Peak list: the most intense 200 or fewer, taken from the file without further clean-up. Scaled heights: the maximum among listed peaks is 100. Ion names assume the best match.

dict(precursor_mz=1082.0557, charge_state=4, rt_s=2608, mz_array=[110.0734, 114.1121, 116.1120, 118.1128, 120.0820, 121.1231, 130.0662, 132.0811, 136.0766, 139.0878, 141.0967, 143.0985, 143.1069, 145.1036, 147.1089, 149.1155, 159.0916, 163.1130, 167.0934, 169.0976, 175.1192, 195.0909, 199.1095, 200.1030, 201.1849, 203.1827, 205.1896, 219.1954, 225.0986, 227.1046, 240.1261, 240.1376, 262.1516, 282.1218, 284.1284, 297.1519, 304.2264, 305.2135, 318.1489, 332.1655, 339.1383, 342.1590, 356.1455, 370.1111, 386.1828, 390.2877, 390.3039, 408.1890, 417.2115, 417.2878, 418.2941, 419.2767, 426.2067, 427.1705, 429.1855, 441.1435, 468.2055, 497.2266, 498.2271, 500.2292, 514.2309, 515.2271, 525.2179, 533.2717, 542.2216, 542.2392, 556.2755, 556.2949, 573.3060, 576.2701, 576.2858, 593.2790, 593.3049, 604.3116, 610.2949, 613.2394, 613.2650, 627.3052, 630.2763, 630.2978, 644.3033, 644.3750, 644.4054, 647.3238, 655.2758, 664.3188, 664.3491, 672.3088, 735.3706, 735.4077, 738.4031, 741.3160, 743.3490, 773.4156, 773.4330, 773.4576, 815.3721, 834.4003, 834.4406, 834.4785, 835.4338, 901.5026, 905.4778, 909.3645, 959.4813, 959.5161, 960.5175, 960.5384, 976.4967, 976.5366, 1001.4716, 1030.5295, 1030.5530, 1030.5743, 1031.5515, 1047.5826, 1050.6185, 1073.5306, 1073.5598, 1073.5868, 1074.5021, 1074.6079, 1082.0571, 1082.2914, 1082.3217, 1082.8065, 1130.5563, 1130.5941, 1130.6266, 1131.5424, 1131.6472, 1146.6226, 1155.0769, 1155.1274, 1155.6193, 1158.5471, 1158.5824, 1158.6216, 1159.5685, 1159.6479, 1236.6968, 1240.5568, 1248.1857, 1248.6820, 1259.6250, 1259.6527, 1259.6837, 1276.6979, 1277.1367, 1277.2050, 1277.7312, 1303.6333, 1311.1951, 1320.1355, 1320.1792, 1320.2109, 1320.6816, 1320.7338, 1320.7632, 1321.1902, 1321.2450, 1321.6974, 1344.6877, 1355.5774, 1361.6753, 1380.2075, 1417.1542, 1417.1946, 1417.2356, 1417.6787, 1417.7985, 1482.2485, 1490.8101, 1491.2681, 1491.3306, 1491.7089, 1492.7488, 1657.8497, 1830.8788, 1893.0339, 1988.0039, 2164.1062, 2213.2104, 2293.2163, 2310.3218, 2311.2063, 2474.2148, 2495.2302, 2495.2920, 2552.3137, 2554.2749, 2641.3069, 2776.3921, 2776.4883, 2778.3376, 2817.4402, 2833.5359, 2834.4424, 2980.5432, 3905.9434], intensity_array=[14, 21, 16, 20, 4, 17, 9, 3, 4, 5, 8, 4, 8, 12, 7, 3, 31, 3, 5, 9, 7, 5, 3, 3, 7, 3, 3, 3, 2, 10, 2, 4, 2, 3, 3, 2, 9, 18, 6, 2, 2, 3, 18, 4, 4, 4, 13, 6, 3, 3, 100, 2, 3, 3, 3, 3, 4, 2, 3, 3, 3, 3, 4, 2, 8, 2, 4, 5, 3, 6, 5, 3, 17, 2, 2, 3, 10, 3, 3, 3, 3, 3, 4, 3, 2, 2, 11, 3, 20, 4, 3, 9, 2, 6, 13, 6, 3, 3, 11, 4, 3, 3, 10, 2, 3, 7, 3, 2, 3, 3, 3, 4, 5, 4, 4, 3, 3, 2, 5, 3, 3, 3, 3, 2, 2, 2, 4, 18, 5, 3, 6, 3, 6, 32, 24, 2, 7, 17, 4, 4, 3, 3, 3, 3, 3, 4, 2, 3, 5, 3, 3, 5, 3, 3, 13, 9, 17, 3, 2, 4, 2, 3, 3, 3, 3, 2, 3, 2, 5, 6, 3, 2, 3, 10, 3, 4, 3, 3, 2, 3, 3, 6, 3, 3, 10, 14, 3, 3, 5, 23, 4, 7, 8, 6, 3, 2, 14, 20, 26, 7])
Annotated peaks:
| m/z | ion |
|---|---|
| 110.0734 | Imm-H |
| 114.1121 | reporter ion |
| 116.1120 | reporter ion |
| 118.1128 | reporter ion |
| 136.0766 | Imm-Y |
| 159.0916 | Imm-W |
| 169.0976 | PA internal |
| 175.1192 | y1 |
| 199.1095 | PE-28 internal |
| 200.1030 | AQ internal |
| 225.0986 | HS internal |
| 227.1046 | PE internal |
| 262.1516 | y2 |
| 282.1218 | GHS internal |
| 297.1519 | y5^2 |
| 305.2135 | tag ion |
| 342.1590 | FGH internal |
| 356.1455 | PEE internal |
| 386.1828 | WAQ internal |
| 390.3039 | a1 |
| 408.1890 | y3-17 |
| 417.2115 | PGYV internal |
| 418.2941 | b1 |
| 429.1855 | FGHS internal |
| 515.2271 | EWAQ internal |
| 542.2216 | PEEW internal |
| 576.2701 | y5-17 |
| 593.3049 | y5 |
| 613.2650 | PEEWA internal |
| 644.4054 | b3 |
| 647.3238 | y6-17 |
| 664.3491 | y6 |
| 735.3706 | y7 |
| 741.3160 | PEEWAQ internal |
| 773.4330 | b4 |
| 834.4406 | y8 |
| 905.4778 | y9 |
| 959.4813 | y10-17 |
| 959.5161 | b5 |
| 960.5175 | b5+i |
| 976.5366 | y10 |
| 1030.5530 | b6 |
| 1031.5515 | b6+i |
| 1073.5868 | y11 |
| 1130.5941 | y12 |
| 1146.6226 | y23-17^2 |
| 1155.1274 | y23^2 |
| 1155.6193 | y23^2+i |
| 1158.5471 | b17-17^2 |
| 1158.6216 | b7 |
| 1248.1857 | y24^2 |
| 1248.6820 | y24^2+i |
| 1259.6527 | y13 |
| 1276.6979 | y25^2 |
| 1277.2050 | y25^2+i |
| 1311.1951 | y26-18^2 |
| 1320.1792 | y26^2 |
| 1320.6816 | y26^2+i |
| 1321.1902 | y26^2+2i |
| 1321.6974 | y26^2+3i |
| 1344.6877 | b8 |
| 1380.2075 | y27-17^2 |
| 1417.2356 | y28^2 |
| 1482.2485 | y29-17^2 |
| 1893.0339 | y19 |
| 2495.2920 | y24 |
| 2552.3137 | y25 |
| 2776.3921 | y27 |
| 2980.5432 | y29 |
Suggested sequence: (+304.21)-LPEEWAQWFGHSGWPGYVRPLPAVEGPAAVAAPAYSR selected as M+1
Confidence: 99%
Modified residues: an iTRAQ 8-plex tag on the N-terminus
Molecular formula: C197[13C]7H291N52[15N]O52
Share of listed intensity explained: 56%
Bond coverage: 25 of 36
Neutral mass: 4324.194 Da (M+1 peak)

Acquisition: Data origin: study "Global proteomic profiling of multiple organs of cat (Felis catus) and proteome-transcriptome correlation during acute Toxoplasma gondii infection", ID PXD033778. Taxon: Felis catus. The sample: time: 7 days post-infection. Protein cleavage by trypsin. Which instrument? TripleTOF 5600.